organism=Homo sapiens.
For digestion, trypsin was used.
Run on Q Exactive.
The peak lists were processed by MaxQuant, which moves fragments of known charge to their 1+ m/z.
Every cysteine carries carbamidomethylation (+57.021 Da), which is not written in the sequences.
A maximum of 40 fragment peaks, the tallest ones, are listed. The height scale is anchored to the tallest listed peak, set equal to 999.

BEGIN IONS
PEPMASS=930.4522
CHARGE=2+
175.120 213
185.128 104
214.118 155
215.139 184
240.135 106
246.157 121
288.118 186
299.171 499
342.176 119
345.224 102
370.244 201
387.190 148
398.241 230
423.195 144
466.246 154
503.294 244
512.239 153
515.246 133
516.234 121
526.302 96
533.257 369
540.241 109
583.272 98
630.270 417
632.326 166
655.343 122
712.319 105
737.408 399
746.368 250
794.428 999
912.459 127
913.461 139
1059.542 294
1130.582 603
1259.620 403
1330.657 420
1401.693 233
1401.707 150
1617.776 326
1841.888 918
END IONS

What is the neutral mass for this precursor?
The expression (m/z − 1.00728) × 2 evaluates to 1858.890 Da.

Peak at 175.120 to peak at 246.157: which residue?
It works out to 71.037, which fits alanine (A) (residue mass 71.037).

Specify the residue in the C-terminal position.
Arginine, R.

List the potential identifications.
ELSEAAEAQHGPHSAVAR (99%)

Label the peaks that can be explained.
mz,ion
794.428,y8
1130.582,y11
1330.657,y13
1259.620,y12
737.408,y7
1617.776,y16
1059.542,y10
503.294,y5
1401.693,y14
175.120,y1
288.118,int. SEA
215.139,a2
466.246,y9^2
512.239,b5-H2O
246.157,y2
712.319,b7-H2O
345.224,y3
583.272,b6-H2O

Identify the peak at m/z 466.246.
The peak at m/z 466.246 belongs to y9^2, i.e. the last 9 residues (HGPHSAVAR), charge 2+.

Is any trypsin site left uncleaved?
None present.

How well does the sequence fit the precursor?
Against the calculated m/z of 930.4534, the error is -1.3 ppm.